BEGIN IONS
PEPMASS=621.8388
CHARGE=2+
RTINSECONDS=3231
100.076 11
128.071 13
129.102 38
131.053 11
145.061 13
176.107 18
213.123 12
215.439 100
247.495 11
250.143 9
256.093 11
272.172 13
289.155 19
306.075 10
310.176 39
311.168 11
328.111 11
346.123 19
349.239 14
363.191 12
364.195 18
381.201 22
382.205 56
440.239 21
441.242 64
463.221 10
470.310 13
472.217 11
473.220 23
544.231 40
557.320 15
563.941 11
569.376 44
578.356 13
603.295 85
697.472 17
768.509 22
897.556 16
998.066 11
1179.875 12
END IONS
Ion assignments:
- 272.17: y2
- 470.31: y4
- 569.38: y5
- 697.47: y6
- 349.24: y6^2
- 768.51: y7
- 897.56: y8
- 557.32: y10^2
- 346.12: b3
- 328.11: b3-18
Possible identities:
1. (ac)-SSEEAKVVVPR (prob. 99%)
Modifications: acetylation on the N-terminus
Chemical formula: C53H91N15O19
Monoisotopic mass: 1241.6616 Da
Share of listed intensity explained: 20%
Backbone bonds with an ion: 7 of 10
Residues the ladder does not order: S2-E3, P10-R11

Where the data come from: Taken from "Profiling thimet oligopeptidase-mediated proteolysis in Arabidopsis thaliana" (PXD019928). Source organism: Arabidopsis thaliana. Experimental condition: strain: Col-0; material: leaf (rosette); time: 6 weeks; extract: TCA/acetone extract, SCX peptide enrichment. Proteins were subjected to digestion with trypsin. The mass spectrometer was Q Exactive HF-X.